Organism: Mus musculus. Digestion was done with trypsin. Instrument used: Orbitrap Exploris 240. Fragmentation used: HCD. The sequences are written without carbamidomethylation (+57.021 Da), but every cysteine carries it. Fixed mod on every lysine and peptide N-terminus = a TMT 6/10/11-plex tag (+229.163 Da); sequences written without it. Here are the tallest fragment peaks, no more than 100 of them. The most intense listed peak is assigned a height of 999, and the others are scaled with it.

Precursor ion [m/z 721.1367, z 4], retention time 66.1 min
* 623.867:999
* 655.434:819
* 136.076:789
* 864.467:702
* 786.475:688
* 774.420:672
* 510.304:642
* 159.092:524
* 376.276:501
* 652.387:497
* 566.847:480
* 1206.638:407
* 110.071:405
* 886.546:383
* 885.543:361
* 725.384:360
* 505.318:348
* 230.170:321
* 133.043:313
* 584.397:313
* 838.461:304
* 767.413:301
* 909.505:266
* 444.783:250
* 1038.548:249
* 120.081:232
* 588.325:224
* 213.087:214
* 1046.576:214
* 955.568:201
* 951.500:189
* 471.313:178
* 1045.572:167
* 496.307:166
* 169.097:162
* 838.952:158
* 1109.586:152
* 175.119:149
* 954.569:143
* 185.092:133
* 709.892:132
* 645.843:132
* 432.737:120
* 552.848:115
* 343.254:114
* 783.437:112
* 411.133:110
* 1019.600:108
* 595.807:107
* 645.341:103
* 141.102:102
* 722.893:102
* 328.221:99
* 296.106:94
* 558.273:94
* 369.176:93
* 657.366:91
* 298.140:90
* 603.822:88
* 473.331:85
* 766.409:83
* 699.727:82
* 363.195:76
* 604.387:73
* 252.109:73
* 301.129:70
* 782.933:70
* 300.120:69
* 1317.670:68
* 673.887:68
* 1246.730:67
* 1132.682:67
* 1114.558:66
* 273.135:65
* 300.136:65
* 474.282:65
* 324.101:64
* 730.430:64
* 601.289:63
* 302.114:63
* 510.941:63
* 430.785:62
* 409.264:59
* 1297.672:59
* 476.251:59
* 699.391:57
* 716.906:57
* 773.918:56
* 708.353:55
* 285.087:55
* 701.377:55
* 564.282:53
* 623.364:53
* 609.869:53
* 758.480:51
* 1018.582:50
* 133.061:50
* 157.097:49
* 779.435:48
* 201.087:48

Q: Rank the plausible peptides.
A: KETAMINWDQPAEAIHNWIR
Conf.: very strong

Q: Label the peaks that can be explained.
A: 623.867 is b7^2, 774.420 is b9^2, 510.304 is b5^2, 159.092 is immonium W, 566.847 is b6^2, 1206.638 is y10, 110.071 is immonium H, 725.384 is y5, 230.170 is tag ion, 838.461 is y6, 909.505 is y7, 444.783 is b4^2, 1038.548 is y8, 588.325 is y4, 1109.586 is y9, 175.119 is y1, 1019.600 is b5, 369.176 is internal PAEA, 298.140 is internal PAE, 603.822 is y10^2, 363.195 is y5^2, 1317.670 is y11-17, 1246.730 is b7, 1132.682 is b6, 474.282 is y3, 409.264 is b3^2, 1297.672 is b18^2, 716.906 is b8^2, 708.353 is y5-17
Probable second peptide in the scan: IQLAMVCYSPDFEK, charge 3, m/z 720.38; its peaks: 376.276 is y1, 471.313 is b2, 505.318 is y2, 584.397 is b3, 652.387 is y3, 655.434 is b4, 767.413 is y4, 786.475 is b5, 864.467 is y5, 885.543 is b6, 951.500 is y6, 1045.572 is b7, 1114.558 is y7